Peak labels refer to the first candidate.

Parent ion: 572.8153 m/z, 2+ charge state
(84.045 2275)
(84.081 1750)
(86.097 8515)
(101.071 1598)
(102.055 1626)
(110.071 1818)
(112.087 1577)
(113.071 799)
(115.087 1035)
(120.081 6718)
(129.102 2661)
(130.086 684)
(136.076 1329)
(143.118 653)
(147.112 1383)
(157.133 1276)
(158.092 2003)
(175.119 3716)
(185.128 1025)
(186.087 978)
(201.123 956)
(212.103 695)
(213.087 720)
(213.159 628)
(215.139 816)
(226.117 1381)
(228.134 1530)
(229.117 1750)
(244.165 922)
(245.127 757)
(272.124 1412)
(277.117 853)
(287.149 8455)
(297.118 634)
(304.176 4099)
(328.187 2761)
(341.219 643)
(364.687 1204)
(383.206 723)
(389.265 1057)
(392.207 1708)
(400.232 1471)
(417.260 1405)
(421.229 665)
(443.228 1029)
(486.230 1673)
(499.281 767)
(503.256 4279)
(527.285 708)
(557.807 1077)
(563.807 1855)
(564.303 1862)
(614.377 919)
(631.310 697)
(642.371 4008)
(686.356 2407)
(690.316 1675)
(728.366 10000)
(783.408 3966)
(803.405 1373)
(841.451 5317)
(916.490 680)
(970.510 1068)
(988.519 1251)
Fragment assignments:
| m/z | ion |
|---|---|
| 175.119 | y1 +R |
| 503.256 | y5 |
| 631.310 | y6 +Q |
| 728.366 | y7 +P |
| 364.687 | y7(2+) |
| 841.451 | y8 +L |
| 421.229 | y8(2+) |
| 499.281 | y9(2+) +R |
| 304.176 | b2 +FR |
| 417.260 | b3 +L |
| 642.371 | b5 +PQ |
| 970.510 | b9 |
| 158.092 | y1-NH3 |
| 486.230 | y5-NH3 |
| 287.149 | b2-NH3 |
| 400.232 | b3-NH3 |
| 389.265 | a3 |
| 614.377 | a5 |
| 563.807 | precursor-H2O(2+) |
| 564.303 | precursor-NH3(2+) |
| 226.117 | internal PQ |
| 272.124 | internal PSS |
| 84.045 | immonium Q-NH3 |
| 86.097 | immonium L/I |
| 101.071 | immonium Q |
| 112.087 | immonium R-NH3 |
| 120.081 | immonium F |
Plausible peptides: {"FRLPQPSSGR": "99%"}
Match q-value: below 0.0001; Species: Mus musculus; Observed mass: 1143.616 Da; Residues whose order the peaks leave open: P6-G9

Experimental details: Taxonomy: Mus musculus. Conditions of this sample: genotype: wild type. Proteins were proteolysed with trypsin. Instrument: Q Exactive Plus (fragmentation by HCD).